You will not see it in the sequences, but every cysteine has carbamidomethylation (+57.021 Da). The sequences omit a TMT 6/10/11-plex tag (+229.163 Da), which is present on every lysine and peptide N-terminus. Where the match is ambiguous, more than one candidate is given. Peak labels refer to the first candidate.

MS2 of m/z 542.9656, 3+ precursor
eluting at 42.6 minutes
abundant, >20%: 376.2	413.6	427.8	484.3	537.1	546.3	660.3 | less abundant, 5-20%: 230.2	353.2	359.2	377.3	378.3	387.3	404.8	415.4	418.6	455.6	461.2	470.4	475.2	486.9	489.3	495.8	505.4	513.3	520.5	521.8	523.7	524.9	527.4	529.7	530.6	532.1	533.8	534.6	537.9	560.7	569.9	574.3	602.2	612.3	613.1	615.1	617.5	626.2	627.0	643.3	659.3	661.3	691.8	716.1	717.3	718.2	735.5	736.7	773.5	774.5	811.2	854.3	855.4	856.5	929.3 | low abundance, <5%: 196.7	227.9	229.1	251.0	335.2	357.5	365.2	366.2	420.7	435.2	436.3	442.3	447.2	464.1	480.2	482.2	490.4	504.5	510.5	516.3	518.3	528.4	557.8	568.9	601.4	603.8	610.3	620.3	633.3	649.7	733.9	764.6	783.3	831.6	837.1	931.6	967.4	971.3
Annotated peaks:
| m/z | ion |
|---|---|
| 376.2 | y1 |
| 377.3 | y1 M+1 |
| 427.8 | b5^2+ |
| 455.6 | y6^2+ |
| 484.3 | b6^2+ |
| 489.3 | y2 |
| 490.4 | y2 M+1 |
| 513.3 | y7^2+ |
| 532.1 | b7-H2O^2+ |
| 537.1 | prec-H2O^3+ |
| 546.3 | y3 |
| 569.9 | b8^2+ |
| 602.2 | b3 |
| 617.5 | b9-H2O^2+ |
| 660.3 | y4 |
| 661.3 | y4 M+1 |
| 717.3 | b4 |
| 718.2 | b4 M+1 |
| 773.5 | y5 |
| 774.5 | y5 M+1 |
| 854.3 | b5 |
| 855.4 | b5 M+1 |
| 967.4 | b6 |
Sequence: ENEDHLNGLK
Probability correct: 99%
PTMs: only the fixed ones | Molecular formula: C64[13C]8H117N17[15N]2O23 | Theoretical neutral mass: 1625.8779 Da | Precursor mass error: -1.8 ppm | Explained intensity: 51% | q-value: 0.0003 | Protein: Laminin subunit alpha-2 (LAMA2, P24043) | Species: Homo sapiens | Precursor neutral mass: 1625.875 Da | Stretches of unproven order: E1-E3

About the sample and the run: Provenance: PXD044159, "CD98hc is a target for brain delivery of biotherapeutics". The sample was sourced from Homo sapiens. Protease used: trypsin. Precursors were fragmented using CID; instrument: Orbitrap Fusion. MS2 resolution: low (0.5 m/z tolerance).